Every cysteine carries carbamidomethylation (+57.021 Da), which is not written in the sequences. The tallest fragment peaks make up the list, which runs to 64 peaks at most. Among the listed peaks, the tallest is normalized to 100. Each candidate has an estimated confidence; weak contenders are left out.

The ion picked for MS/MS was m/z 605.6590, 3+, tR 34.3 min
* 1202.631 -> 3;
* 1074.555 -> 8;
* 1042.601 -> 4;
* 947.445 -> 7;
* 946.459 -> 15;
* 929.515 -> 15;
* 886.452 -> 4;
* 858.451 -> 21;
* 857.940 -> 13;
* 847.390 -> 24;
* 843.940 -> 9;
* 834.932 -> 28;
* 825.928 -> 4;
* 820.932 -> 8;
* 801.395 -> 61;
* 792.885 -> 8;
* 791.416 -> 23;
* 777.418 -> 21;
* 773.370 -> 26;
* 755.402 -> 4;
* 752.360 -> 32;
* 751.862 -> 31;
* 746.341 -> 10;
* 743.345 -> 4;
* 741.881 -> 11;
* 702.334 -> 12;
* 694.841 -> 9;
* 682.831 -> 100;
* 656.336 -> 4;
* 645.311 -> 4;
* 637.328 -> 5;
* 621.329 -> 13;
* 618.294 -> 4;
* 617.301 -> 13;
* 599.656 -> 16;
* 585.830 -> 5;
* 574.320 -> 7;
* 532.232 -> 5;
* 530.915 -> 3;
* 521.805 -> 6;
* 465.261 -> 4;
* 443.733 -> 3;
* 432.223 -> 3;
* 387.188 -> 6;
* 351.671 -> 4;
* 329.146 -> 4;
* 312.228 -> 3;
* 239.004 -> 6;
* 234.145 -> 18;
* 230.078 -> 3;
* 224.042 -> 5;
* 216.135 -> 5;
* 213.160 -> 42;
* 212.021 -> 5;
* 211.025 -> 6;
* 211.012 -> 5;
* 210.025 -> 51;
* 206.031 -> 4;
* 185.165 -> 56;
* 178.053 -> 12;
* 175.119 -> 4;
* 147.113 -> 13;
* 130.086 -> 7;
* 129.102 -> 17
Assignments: b17²⁺ at 834.932, b8 at 773.370, b16²⁺ at 791.416, y2 at 234.145, y1-H2O at 129.102, precursor-H2O³⁺ at 599.656, y9 at 929.515, y1 at 147.113, b12²⁺ at 621.329, b7 at 702.334, b15²⁺ at 741.881, y17-H2O²⁺ at 820.932, y1-NH3 at 130.086, y6 at 574.320, y10²⁺ at 521.805, b8²⁺ at 387.188, b5 at 532.232, y12²⁺ at 585.830, y2-H2O at 216.135, b7²⁺ at 351.671, y10 at 1042.601, b6 at 645.311, b9 at 886.452, b17-H2O²⁺ at 825.928, y9²⁺ at 465.261, b9²⁺ at 443.733
Best hit: RCSAGLGALAQRPGSVSK (0.99)
Calculated monoisotopic mass: 1813.9581 Da; Precursor mass error: -1.6 ppm; Share of listed intensity explained: 30%; Bond coverage: 9 of 17; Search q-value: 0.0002; Protein match: BTB/POZ domain-containing protein KCTD5 (KCTD5, Q9NXV2); Protein positions: 27-44; Neutral mass: 1813.955 Da; Stretches of unproven order: R1-G5, A10-R12, P13-S15

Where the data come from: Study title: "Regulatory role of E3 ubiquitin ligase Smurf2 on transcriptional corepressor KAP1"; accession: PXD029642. The sample was obtained from Homo sapiens. Conditions of this sample: strain: HEK293T; material: cells; genotype: FLAG-KAP1 overexpression. enzyme=trypsin. The instrument was Q Exactive, and the fragmentation method was HCD.